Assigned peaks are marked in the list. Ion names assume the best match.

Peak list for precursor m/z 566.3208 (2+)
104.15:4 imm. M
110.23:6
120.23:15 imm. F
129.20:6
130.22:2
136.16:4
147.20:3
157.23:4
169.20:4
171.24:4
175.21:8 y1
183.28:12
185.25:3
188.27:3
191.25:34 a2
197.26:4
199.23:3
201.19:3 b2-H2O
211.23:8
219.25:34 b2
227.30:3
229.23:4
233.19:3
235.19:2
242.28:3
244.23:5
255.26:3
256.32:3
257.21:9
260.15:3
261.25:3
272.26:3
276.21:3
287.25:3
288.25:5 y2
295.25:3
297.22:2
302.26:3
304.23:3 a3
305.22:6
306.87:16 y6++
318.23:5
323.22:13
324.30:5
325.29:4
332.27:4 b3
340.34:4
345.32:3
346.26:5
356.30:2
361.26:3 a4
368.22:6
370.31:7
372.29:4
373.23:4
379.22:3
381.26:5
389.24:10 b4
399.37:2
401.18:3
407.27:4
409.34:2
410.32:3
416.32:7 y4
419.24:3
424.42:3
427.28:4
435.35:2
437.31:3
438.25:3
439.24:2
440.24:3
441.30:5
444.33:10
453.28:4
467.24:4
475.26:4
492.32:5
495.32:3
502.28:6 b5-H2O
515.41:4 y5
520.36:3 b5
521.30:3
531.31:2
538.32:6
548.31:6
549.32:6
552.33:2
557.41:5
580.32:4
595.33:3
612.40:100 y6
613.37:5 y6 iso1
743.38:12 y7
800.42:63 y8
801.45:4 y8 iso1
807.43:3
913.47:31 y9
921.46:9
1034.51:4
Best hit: AFLGMPVGAIR (secure, 99%)
Mods: none; Monoisotopic mass: 1130.6270 Da; Precursor mass error: +0.0 ppm; Explained intensity: 54%; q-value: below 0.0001; Precursor neutral mass: 1130.627 Da

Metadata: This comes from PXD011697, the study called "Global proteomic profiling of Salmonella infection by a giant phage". The sample originates from Salmonella phage SPN3US. Sample conditions: material: cells; medium: M9CA medium with glucose. The digest was prepared with trypsin. What were the spectra measured on? Orbitrap Fusion Lumos. Fragments were measured at unit resolution, so match them within 0.5 m/z.